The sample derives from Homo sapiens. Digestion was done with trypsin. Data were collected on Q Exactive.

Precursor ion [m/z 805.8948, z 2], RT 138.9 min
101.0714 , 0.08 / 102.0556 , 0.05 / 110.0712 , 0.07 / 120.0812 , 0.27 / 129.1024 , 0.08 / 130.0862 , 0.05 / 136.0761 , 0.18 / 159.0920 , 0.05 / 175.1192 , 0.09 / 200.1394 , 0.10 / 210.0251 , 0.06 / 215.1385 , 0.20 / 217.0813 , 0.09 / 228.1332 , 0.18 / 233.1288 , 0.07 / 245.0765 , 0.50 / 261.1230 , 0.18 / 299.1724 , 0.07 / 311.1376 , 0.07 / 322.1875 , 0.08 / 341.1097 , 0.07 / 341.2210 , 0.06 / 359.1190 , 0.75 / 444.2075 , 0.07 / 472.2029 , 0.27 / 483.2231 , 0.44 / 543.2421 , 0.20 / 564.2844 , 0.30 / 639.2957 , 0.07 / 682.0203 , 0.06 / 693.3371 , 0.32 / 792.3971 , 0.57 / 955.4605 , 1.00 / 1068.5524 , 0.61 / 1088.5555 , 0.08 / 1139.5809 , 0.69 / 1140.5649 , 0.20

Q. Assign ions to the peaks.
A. 955.4605 y7 | 359.1190 b3 | 1139.5809 y9 | 1068.5524 y8 | 792.3971 y6 | 245.0765 b2 | 693.3371 y5 | 564.2844 y4 | 472.2029 b4 | 120.0812 immonium F | 543.2421 b5 | 136.0761 immonium Y | 228.1332 int. NL | 200.1394 int. NL-CO | 217.0813 a2 | 175.1192 y1 | 101.0714 immonium Q | 322.1875 y2 | 444.2075 a4 | 341.1097 b3-H2O | 299.1724 int. NLA | 639.2957 b6-NH3 | 102.0556 immonium E

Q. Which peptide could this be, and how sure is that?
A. DENLALYVENQFR, very strong, 99%

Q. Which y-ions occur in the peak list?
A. y1, y2, y4, y5, y6, y7, y8 and y9.